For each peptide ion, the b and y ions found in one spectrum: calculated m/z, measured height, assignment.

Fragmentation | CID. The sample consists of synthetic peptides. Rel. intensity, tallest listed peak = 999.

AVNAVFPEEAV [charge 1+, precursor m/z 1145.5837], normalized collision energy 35
x=356.193 y=70 (b4)
x=455.261 y=30 (b5)
x=544.261 y=909 (y5)
x=602.330 y=280 (b6)
x=691.330 y=769 (y6)
x=699.382 y=30 (b7)
x=790.398 y=70 (y7)
x=828.425 y=50 (b8)
x=861.435 y=20 (y8)
x=957.468 y=619 (b9)
x=975.478 y=80 (y9)
x=1028.505 y=999 (b10)
x=1074.547 y=20 (y10)

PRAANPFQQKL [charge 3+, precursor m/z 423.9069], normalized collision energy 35
x=132.102 y=37 (y1)
x=255.643 y=73 (b5^2)
x=258.661 y=37 (y4^2)
x=260.197 y=73 (y2)
x=304.169 y=987 (b6^2)
x=377.703 y=609 (b7^2)
x=380.721 y=779 (y6^2)
x=388.255 y=146 (y3)
x=396.235 y=49 (b4)
x=441.733 y=158 (b8^2)
x=505.762 y=146 (b9^2)
x=510.278 y=439 (b5)
x=516.314 y=999 (y4)
x=569.809 y=292 (b10^2)
x=586.830 y=12 (y10^2)
x=663.382 y=61 (y5)
x=754.399 y=24 (b7)
x=760.435 y=61 (y6)

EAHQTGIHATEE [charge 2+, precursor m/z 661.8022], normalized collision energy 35
x=277.103 y=70 (y2)
x=338.146 y=250 (b3)
x=378.151 y=150 (y3)
x=378.680 y=30 (y7^2)
x=429.204 y=50 (y8^2)
x=437.712 y=529 (b8^2)
x=449.188 y=140 (y4)
x=466.204 y=330 (b4)
x=473.230 y=350 (b9^2)
x=493.233 y=20 (y9^2)
x=523.754 y=679 (b10^2)
x=561.762 y=400 (y10^2)
x=567.252 y=280 (b5)
x=586.247 y=619 (y5)
x=588.276 y=999 (b11^2)
x=597.281 y=260 (y11^2)
x=624.274 y=210 (b6)
x=699.331 y=40 (y6)
x=737.358 y=649 (b7)
x=756.352 y=200 (y7)
x=857.400 y=420 (y8)
x=874.417 y=519 (b8)
x=945.454 y=440 (b9)
x=985.458 y=150 (y9)
x=1046.501 y=120 (b10)
x=1122.517 y=30 (y10)
x=1175.544 y=20 (b11)

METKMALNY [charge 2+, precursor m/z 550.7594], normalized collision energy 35
x=182.081 y=390 (y1)
x=245.620 y=20 (b4^2)
x=261.090 y=470 (b2)
x=296.124 y=360 (y2)
x=311.140 y=30 (b5^2)
x=346.659 y=30 (b6^2)
x=362.138 y=110 (b3)
x=370.194 y=80 (y6^2)
x=403.201 y=100 (b7^2)
x=409.208 y=240 (y3)
x=420.718 y=50 (y7^2)
x=460.222 y=969 (b8^2)
x=480.245 y=90 (y4)
x=485.239 y=90 (y8^2)
x=490.233 y=110 (b4)
x=611.286 y=80 (y5)
x=621.273 y=80 (b5)
x=692.311 y=300 (b6)
x=739.381 y=130 (y6)
x=805.395 y=749 (b7)
x=840.428 y=999 (y7)
x=919.438 y=629 (b8)
x=969.471 y=170 (y8)

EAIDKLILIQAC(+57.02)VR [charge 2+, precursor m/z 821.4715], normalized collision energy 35
x=274.187 y=32 (y2)
x=314.171 y=16 (b3)
x=429.198 y=48 (b4)
x=434.218 y=145 (y3)
x=505.255 y=322 (y4)
x=557.293 y=145 (b5)
x=607.376 y=290 (y10^2)
x=633.314 y=660 (y5)
x=664.890 y=129 (y11^2)
x=670.377 y=322 (b6)
x=684.881 y=16 (b12^2)
x=721.432 y=113 (y12^2)
x=746.398 y=790 (y6)
x=756.950 y=226 (y13^2)
x=783.461 y=387 (b7)
x=859.482 y=983 (y7)
x=896.545 y=338 (b8)
x=972.566 y=999 (y8)
x=1009.629 y=370 (b9)
x=1085.650 y=758 (y9)
x=1137.688 y=193 (b10)
x=1208.725 y=97 (b11)
x=1213.745 y=129 (y10)
x=1328.772 y=48 (y11)
x=1467.824 y=81 (b13)